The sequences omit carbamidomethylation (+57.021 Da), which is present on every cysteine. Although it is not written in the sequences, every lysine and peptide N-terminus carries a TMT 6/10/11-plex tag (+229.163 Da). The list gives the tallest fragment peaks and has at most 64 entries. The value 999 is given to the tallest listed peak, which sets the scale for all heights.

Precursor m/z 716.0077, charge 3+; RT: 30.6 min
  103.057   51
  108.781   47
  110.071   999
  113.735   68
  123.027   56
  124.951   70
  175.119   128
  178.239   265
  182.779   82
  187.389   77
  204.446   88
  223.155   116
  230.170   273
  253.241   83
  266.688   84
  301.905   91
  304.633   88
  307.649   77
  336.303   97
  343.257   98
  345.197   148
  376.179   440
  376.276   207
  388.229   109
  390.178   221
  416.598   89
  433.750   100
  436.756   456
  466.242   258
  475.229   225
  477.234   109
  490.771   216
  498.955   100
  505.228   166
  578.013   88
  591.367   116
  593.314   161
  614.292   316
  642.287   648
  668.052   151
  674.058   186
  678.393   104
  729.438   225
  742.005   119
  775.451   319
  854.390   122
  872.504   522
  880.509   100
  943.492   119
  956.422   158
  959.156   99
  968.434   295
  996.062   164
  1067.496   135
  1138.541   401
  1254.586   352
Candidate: DCHHLGIQNNFDYQR (very strong)
Calculated mass: 2145.0013 Da; Error: -0.0 ppm; Matched intensity: 37%; Cleavages seen: 9 of 14; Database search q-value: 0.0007; Protein: Deoxynucleoside triphosphate triphosphohydrolase SAMHD1 (SAMHD1, A0ABI8AJ15); Location: 319-333; Residues the ladder does not order: I7-Q8, N9-D12, Y13-Q14
Peak assignments:
110.071,imm(H)
175.119,y1
230.170,intact tag
345.197,b1
390.178,b4^2+
466.242,y3
475.229,b6^2+
477.234,a2
505.228,b2
614.292,a3
642.287,b3
956.422,y7
1254.586,y10

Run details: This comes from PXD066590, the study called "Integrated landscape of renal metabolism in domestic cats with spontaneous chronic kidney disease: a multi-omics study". Species of origin: Felis catus. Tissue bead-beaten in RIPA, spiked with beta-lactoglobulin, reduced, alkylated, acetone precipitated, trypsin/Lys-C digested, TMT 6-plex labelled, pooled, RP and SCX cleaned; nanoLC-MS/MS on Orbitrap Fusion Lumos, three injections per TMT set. Conditions of this sample: material: kidney medulla. Proteolytic enzyme: trypsin. Spectrometer: Orbitrap Fusion Lumos.